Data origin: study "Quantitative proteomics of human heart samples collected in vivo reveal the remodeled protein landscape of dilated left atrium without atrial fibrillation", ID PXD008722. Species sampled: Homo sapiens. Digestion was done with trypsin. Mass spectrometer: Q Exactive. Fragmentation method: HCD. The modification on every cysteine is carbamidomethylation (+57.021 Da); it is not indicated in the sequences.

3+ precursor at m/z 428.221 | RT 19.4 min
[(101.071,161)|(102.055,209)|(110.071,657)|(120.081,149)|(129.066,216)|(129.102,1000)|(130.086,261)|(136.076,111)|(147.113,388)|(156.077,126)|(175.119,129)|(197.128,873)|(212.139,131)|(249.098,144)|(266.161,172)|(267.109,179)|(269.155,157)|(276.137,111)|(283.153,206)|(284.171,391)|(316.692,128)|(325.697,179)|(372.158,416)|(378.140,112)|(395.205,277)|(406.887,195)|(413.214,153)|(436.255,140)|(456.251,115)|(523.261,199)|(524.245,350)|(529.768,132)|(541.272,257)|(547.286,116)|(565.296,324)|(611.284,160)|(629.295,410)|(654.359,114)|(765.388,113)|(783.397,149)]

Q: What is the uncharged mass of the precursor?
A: By the relation M = (m/z − 1.00728) × 3, M is 1281.641 Da.

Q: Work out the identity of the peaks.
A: 147.113 (y1 +K), 284.171 (y2 +H), 413.214 (y3 +E), 541.272 (y4 +Q), 654.359 (y5 +I), 783.397 (y6 +E), 456.251 (y7^2+ +K), 529.768 (y8^2+ +M[Oxidation]), 372.158 (b3 +[Gln->pyro-Glu]-QIM[Oxidation]), 629.295 (b5 +KE), 129.102 (y1-18), 130.086 (y1-17), 266.161 (y2-18), 395.205 (y3-18), 523.261 (y4-18), 524.245 (y4-17), 765.388 (y6-18), 436.255 (b4-64), 565.296 (b5-64), 611.284 (b5-18), 197.128 (a2), 406.887 (precursor-64^3+), 249.098 (int EH-18), 267.109 (int EH), 276.137 (int M[Oxidation]K), 101.071 (imm(Q)), 102.055 (imm(E)), 110.071 (imm(H))

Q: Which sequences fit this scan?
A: [Gln->pyro-Glu]-QIM[Oxidation]KEIQEHK
Reliability: 99%
Could also be: -

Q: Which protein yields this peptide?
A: Septin-7 (SEPTIN7, Q16181), residues 210 to 219.

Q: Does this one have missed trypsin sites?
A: Missed cleavage count: 1; located after K4.

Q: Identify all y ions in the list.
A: y1, y2, y3, y4, y5, y6, y7 and y8.

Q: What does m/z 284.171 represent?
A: The identity of the m/z 284.171 peak is y2: the last 2 residues (HK), charge 1+.